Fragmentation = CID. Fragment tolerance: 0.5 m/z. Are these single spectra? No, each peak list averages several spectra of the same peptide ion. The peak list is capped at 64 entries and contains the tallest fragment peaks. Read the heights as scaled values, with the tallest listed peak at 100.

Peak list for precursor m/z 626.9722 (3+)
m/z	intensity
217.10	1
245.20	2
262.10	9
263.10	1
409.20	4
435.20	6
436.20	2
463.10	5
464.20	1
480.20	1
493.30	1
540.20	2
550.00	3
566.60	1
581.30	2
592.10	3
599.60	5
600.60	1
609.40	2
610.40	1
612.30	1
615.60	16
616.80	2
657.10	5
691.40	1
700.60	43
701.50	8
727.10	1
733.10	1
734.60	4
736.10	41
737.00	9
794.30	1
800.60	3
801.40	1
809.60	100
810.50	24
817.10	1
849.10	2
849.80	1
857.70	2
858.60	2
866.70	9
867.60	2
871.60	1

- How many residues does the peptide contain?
  Residue count: 16.

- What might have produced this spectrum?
  1) FNFASDVIDHWASLEK, 0.99

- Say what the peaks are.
  262.10 (b2); 409.20 (b3); 463.10 (b4-NH3); 464.20 (b4-NH3 M+1); 540.20 (y14(3+)); 550.00 (y9(2+)); 599.60 (y10(2+)); 657.10 (y11(2+)); 700.60 (y12(2+)); 736.10 (y13(2+)); 800.60 (y14-H2O(2+)); 809.60 (y14(2+)); 866.70 (y15(2+))

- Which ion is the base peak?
  That's y14(2+) at m/z 809.60, in other words the last 14 residues (FASDVIDHWASLEK), charge 2+.

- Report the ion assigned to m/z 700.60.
  The signal at m/z 700.60 corresponds to y12(2+), namely the last 12 residues (SDVIDHWASLEK), charge 2+.

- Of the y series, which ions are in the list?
  y9, y10, y11, y12, y13, y14 and y15.

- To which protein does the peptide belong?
  Acyl-coenzyme A synthetase ACSM2, mitochondrial (Acsm2, O70490), residues 44 to 59.